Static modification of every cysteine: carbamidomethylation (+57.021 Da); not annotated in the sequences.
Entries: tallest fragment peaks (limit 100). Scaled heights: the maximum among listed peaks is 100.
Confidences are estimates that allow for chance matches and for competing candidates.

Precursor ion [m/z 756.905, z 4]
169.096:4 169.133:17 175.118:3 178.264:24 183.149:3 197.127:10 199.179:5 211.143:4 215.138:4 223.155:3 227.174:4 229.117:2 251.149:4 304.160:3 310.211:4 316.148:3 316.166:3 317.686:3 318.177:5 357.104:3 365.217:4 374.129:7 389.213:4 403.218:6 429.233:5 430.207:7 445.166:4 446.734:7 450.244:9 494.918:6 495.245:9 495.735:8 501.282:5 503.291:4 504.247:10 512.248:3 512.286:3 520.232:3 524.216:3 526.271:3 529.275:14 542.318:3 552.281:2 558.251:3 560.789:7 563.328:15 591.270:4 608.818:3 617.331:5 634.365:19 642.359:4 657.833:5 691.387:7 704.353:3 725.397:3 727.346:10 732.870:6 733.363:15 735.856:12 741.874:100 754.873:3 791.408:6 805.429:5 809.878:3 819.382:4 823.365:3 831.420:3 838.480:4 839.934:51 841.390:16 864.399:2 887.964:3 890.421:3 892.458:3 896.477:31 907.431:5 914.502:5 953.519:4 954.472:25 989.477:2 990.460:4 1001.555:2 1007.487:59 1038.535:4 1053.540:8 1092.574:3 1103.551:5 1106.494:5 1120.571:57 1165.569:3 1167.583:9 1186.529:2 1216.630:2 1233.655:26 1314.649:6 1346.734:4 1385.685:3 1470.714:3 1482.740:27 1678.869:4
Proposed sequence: HIAQLAGNSDLILPVPAFNVINGGSHAGNK
Conf.: secure
Other candidates: none in contention
Chemical formula: C134H214N40O40
Monoisotopic mass: 3023.5941 Da
Matched intensity: 83%
Bonds covered: 23 of 29
Assignments: 318.18 is y3 +GNK; 389.21 is y4 +A; 526.27 is y5 +H; 727.35 is y8 +GGS; 841.39 is y9 +N; 954.47 is y10 +I; 1053.54 is y11 +V; 1167.58 is y12 +N; 1314.65 is y13 +F; 657.83 is y13^2; 1385.69 is y14 +A; 1482.74 is y15 +P; 741.87 is y15^2; 494.92 is y15^3; 791.41 is y16^2 +V; 1678.87 is y17 +P; 839.93 is y17^2; 896.48 is y18^2 +L; 251.15 is b2 +HI; 450.24 is b4 +AQ; 563.33 is b5 +L; 634.37 is b6 +A; 317.69 is b6^2; 691.39 is b7 +G; 805.43 is b8 +N; 403.22 is b8^2; 892.46 is b9 +S; 446.73 is b9^2; 1007.49 is b10 +D; 504.25 is b10^2; 1120.57 is b11 +L; 560.79 is b11^2; 1233.66 is b12 +I; 617.33 is b12^2; 1346.73 is b13 +L; 732.87 is y15-18^2; 733.36 is y15-17^2; 831.42 is y17-17^2; 887.96 is y18-17^2; 989.48 is b10-18; 990.46 is b10-17; 495.25 is b10-18^2; 495.74 is b10-17^2; 1103.55 is b11-17; 552.28 is b11-17^2; 1216.63 is b12-17; 608.82 is b12-17^2; 223.16 is a2; 1092.57 is a11; 169.10 is int. PA; 169.13 is int. PV-28; 183.15 is int. LP-28; 197.13 is int. PV; 199.18 is int. LI-28; 211.14 is int. LP; 227.17 is int. LI; 229.12 is int. DL; 310.21 is int. LPV; 316.15 is int. SDL; 316.17 is int. PAF; 365.22 is int. PVPA; 374.13 is int. GNSD; 430.21 is int. PAFN; 512.29 is int. PVPAF; 529.28 is int. PAFNV; 642.36 is int. PAFNVI
Likely co-fragmented peptide: LSVEIPCPPAVSEADLATDER [z=3] - 175.12 is y1; 304.16 is y2; 429.23 is b4; 520.23 is y4; 542.32 is b5; 591.27 is y5; 704.35 is y6; 819.38 is y7; 890.42 is y8; 1106.49 is y10

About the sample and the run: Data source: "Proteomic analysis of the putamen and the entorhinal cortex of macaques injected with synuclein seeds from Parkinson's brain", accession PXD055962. For digestion, trypsin was used. The measurements used Orbitrap Fusion Lumos as the mass spectrometer and HCD for fragmentation.